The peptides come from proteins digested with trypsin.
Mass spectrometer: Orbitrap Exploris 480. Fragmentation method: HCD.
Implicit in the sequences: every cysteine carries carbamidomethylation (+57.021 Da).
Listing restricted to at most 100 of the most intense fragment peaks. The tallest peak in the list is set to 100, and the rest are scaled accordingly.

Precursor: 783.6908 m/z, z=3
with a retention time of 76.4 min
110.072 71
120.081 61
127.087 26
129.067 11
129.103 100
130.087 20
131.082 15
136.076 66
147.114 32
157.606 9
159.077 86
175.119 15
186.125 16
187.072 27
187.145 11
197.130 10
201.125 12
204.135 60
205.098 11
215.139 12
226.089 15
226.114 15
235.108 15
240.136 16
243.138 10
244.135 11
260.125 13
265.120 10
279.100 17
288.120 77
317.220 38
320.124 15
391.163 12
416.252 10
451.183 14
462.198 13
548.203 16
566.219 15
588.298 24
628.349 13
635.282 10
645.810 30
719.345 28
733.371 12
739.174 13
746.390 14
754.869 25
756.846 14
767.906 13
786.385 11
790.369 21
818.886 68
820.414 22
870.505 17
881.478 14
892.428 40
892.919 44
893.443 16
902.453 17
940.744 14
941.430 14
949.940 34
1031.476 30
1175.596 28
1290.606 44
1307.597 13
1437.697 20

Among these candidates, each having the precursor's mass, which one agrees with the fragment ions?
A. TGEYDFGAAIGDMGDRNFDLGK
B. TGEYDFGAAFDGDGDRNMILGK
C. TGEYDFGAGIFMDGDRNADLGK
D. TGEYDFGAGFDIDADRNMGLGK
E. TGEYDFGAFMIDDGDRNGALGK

TGEYDFGAAFDGDGDRNMILGK (B). The counts of b and y ions that match are 15 for A, 19 for B, 13 for C, 13 for D and 13 for E.

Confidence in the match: 99%
Fragment annotation:
m/z 120.081: Imm-F
m/z 129.067: internal-GA
m/z 129.103: y1-H2O
m/z 130.087: y1-NH3
m/z 131.082: a2
m/z 136.076: Imm-Y
m/z 147.114: y1
m/z 159.077: b2
m/z 186.125: y2-H2O
m/z 187.072: internal-GE
m/z 204.135: y2
m/z 205.098: internal-FG
m/z 260.125: a3
m/z 279.100: internal-YD
m/z 288.120: b3
m/z 317.220: y3
m/z 320.124: internal-DFG
m/z 391.163: internal-DFGA
m/z 416.252: y7++
m/z 451.183: b4
m/z 548.203: b5-H2O
m/z 566.219: b5
m/z 588.298: y11++
m/z 645.810: y12++
m/z 719.345: y13++
m/z 754.869: y14++
m/z 818.886: y16++
m/z 892.428: y17++
m/z 941.430: y18-NH3++
m/z 949.940: y18++
m/z 1031.476: y19++
m/z 1175.596: y11
m/z 1290.606: y12
m/z 1437.697: y13